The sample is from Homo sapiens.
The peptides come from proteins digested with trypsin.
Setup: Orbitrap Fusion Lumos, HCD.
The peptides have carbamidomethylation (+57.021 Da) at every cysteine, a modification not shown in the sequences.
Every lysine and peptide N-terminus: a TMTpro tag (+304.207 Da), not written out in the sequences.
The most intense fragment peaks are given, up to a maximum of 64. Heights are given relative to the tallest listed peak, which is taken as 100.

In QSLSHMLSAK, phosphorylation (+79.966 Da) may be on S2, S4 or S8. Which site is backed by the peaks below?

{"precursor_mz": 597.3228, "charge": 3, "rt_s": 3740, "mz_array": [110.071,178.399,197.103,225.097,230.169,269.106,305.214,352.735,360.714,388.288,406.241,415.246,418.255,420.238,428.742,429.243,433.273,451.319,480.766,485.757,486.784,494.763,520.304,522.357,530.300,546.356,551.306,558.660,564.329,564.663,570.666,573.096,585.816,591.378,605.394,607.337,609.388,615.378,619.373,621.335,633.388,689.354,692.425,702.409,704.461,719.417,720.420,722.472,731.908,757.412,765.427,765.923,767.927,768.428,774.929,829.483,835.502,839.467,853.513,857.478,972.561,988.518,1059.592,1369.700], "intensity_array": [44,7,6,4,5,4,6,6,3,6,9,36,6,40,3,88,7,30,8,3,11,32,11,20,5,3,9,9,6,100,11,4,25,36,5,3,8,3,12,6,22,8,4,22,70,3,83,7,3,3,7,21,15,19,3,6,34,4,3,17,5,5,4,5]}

Ion(s) b5 2+ at 429.243, b6 2+ at 494.763 and b4 at 720.420: match for S8, no match for S4. Fits S8, not S2: b5 2+ at 429.243, b6 2+ at 494.763 and b4 at 720.420. Localized to S8: QSLSHMLS(ph)AK.

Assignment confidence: almost certain, 99%
Marked peaks: {"564.663": "p-H3PO4 3+", "429.243": "b5 2+", "720.420": "b4", "704.461": "y4-H3PO4", "110.071": "imm(H)", "420.238": "b5-H2O 2+", "591.378": "y3-H3PO4", "835.502": "y5-H3PO4", "494.763": "b6 2+", "451.319": "y1", "585.816": "b8-H3PO4 2+", "633.388": "b3", "702.409": "b4-H2O", "522.357": "y2", "857.478": "b5", "520.304": "b2", "486.784": "y6-H3PO4 2+", "551.306": "b7 2+", "689.354": "y3", "433.273": "b1", "305.214": "cleaved tag", "418.255": "y5-H3PO4 2+", "621.335": "b9-H3PO4 2+", "352.735": "y4-H3PO4 2+", "197.103": "int(SH-CO)", "829.483": "a5", "605.394": "a3", "972.561": "y6-H3PO4", "988.518": "b6", "530.300": "y7-H3PO4 2+", "839.467": "b5-H2O", "692.425": "a4", "1059.592": "y7-H3PO4", "269.106": "int(HM)", "225.097": "int(SH)", "485.757": "b6-H2O 2+", "615.378": "b3-H2O"}